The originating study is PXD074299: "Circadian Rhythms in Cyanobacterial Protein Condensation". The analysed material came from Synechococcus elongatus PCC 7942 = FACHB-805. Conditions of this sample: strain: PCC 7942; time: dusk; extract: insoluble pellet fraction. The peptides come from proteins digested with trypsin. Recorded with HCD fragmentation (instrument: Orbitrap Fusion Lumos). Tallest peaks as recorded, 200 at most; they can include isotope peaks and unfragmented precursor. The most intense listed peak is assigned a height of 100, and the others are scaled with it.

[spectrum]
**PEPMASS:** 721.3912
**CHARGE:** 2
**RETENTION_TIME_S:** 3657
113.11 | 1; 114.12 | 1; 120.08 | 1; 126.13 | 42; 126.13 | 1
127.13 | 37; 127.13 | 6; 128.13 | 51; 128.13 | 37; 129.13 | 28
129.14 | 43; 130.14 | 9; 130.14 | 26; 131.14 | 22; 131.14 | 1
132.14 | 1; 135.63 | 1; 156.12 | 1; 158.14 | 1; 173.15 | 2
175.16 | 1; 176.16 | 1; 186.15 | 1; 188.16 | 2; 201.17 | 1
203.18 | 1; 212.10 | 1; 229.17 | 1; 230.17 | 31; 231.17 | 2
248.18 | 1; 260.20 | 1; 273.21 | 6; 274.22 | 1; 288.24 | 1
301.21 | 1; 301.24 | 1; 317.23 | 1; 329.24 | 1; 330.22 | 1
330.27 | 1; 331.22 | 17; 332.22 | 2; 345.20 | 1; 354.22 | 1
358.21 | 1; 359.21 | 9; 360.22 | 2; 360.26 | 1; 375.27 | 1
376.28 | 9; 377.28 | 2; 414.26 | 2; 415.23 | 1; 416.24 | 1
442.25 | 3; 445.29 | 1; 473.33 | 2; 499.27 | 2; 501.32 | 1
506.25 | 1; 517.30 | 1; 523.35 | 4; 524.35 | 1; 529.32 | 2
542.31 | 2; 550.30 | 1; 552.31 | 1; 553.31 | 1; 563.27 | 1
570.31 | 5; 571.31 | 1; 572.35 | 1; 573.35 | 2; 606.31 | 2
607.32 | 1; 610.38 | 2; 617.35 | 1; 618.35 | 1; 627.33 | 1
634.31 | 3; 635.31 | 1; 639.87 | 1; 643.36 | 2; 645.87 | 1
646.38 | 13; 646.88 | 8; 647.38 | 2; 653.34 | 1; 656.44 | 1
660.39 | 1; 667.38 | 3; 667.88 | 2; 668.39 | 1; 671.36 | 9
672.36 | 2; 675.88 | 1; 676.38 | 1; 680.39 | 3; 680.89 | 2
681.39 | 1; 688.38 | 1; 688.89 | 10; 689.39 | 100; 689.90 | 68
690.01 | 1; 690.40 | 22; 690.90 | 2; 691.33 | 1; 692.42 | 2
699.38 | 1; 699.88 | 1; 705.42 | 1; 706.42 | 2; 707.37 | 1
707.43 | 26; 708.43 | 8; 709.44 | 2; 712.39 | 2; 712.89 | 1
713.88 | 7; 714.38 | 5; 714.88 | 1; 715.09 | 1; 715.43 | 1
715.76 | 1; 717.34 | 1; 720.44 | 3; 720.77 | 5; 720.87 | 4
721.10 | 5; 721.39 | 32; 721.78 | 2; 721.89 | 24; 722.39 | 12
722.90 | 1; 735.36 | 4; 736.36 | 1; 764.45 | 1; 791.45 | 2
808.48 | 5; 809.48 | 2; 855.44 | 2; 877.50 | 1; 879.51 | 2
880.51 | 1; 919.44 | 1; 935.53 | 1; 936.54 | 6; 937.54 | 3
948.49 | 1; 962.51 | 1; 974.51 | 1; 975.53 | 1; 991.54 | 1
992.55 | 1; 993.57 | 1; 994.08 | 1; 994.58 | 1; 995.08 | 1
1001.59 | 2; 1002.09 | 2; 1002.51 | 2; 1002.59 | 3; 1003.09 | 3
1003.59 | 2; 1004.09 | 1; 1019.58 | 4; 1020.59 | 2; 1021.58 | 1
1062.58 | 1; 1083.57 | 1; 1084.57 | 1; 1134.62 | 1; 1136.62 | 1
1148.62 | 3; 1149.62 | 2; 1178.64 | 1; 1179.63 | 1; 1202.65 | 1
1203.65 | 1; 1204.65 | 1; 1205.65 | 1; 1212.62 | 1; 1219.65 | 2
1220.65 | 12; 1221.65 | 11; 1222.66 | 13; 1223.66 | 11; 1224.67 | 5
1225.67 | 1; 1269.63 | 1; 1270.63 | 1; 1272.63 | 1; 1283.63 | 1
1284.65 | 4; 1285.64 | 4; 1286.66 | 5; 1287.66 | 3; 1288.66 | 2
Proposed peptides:
1) (+229.16)-EM(+15.99)GATPSFK(+229.16) - 99%
Modified residues: a TMT 6/10/11-plex tag on the N-terminus, oxidation on M2 and a TMT 6/10/11-plex tag on K9
Chemical formula: C58[13C]8H106N12[15N]2O19S
Error: -0.7 ppm
Cleavages seen: 8 of 8
Peak labels: 689.39 [prec-CH4SO 2+], 689.90 [prec-CH4SO 2+ isotope], 128.13 [reporter ion], 129.14 [reporter ion], 126.13 [reporter ion], 127.13 [reporter ion], 128.13 [reporter ion], 721.39 [prec 2+], 230.17 [intact tag], 129.13 [reporter ion], 130.14 [reporter ion], 707.43 [y4], 721.89 [prec 2+ isotope], 690.40 [prec-CH4SO 2+ 2nd isotope], 131.14 [reporter ion], 331.22 [a1], 722.39 [prec 2+ 2nd isotope], 359.21 [b1], 130.14 [reporter ion], 671.36 [b5-CH4SO], 376.28 [y1], 708.43 [y4 isotope], 936.54 [y7], 127.13 [reporter ion], 808.48 [y5], 570.31 [b4-CH4SO], 1019.58 [y8-CH4SO], 523.35 [y2], 735.36 [b5], 442.25 [b2-CH4SO], 937.54 [y7 isotope], 634.31 [b4], 231.17 [intact tag isotope], 809.48 [y5 isotope], 672.36 [b5-CH4SO isotope], 879.51 [y6], 332.22 [a1 isotope], 499.27 [b3-CH4SO], 1020.59 [y8-CH4SO isotope], 360.22 [b1 isotope], 690.90 [prec-CH4SO 2+ 3rd isotope], 610.38 [y3], 606.31 [a4], 791.45 [y5-NH3], 712.39 [prec-H2O 2+], 709.44 [y4 2nd isotope], 377.28 [y1 isotope], 855.44 [b7-CH4SO], 1002.51 [b8-CH4SO], 506.25 [b2], 571.31 [b4-CH4SO isotope], 736.36 [b5 isotope], 563.27 [b3], 524.35 [y2 isotope], 707.37 [a5], 131.14 [reporter ion], 1083.57 [y8], 132.14 [reporter ion isotope], 126.13 [reporter ion], 880.51 [y6 isotope], 635.31 [b4 isotope], 120.08 [F immonium], 919.44 [b7], 354.22 [y4 2+], 1021.58 [y8-CH4SO 2nd isotope], 1084.57 [y8 isotope], 717.34 [b5-H2O], 722.90 [prec 2+ 3rd isotope], 607.32 [a4 isotope], 712.89 [prec-H2O 2+ isotope]